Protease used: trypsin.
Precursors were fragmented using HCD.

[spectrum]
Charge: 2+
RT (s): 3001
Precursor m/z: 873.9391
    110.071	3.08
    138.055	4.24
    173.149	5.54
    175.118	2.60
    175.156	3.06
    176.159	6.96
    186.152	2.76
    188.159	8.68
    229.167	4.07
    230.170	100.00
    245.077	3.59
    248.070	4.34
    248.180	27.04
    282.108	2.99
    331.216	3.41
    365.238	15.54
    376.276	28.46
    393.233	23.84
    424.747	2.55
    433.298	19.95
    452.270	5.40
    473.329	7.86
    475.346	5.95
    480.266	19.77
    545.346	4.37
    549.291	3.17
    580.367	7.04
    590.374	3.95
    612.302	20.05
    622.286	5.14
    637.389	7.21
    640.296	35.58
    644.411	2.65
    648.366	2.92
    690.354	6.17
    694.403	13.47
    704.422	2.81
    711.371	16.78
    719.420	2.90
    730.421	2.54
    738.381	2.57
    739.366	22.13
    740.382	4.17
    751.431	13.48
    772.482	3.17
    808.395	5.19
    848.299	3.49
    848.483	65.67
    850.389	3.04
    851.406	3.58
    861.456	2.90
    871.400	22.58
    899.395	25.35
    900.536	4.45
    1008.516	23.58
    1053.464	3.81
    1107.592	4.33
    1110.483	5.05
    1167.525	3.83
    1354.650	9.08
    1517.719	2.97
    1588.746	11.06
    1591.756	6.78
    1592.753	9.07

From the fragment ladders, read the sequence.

With a charge of 2+, the precursor at m/z 873.9391 amounts to 1745.864 Da as a neutral molecule.

The y series is read from the C-terminus and starts from water plus a proton (19.018):
y1 376.276: +357.258 = K(+229.16)
y2 433.298: +57.022 = G
y3 580.367: +147.069 = F
y4 637.389: +57.022 = G
y5 694.403: +57.014 = G
y6 751.431: +57.028 = G
y7 848.483: +97.052 = P
y8 1008.516: +160.033 = C(+57.02)
y9 1107.592: +99.076 = V
y11 1354.650: +247.058 = a gap that may be C(+57.02) + S (this step gives no order)
Taking the last y ion from MH+ leaves 392.22 = Y with the terminal +229.16

Stepping through the b ions from the N-terminus, beginning from a proton (1.007):
b1 393.233: +392.226 = Y with the terminal +229.16
b2 480.266: +87.033 = S
b3 640.296: +160.030 = C(+57.02)
b4 739.366: +99.070 = V
b5 899.395: +160.029 = C(+57.02)
b7 1053.464: +154.069 = a gap that may be G + P (this step gives no order)
b8 1110.483: +57.019 = G

The peptide that matches is [TMT6plex]-YSC[Carbamidomethyl]VC[Carbamidomethyl]PGGGFGK[TMT6plex], with a calculated mass of 1745.863 Da.

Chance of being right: 99%
Fragment ions:
y(1): 376.276
y(2): 433.298
y(3): 580.367
y(4): 637.389
y(5): 694.403
y(6): 751.431
y(7): 848.483
y(7)^2: 424.747
y(8): 1008.516
y(9): 1107.592
y(11): 1354.650
b(1): 393.233
b(2): 480.266
b(3): 640.296
b(4): 739.366
b(5): 899.395
b(7): 1053.464
b(8): 1110.483
b(9): 1167.525
b(3)-H2O: 622.286
a(1): 365.238
a(2): 452.270
a(3): 612.302
a(4): 711.371
a(5): 871.400
SC[Carbamidomethyl] internal: 248.070
intact tag: 230.170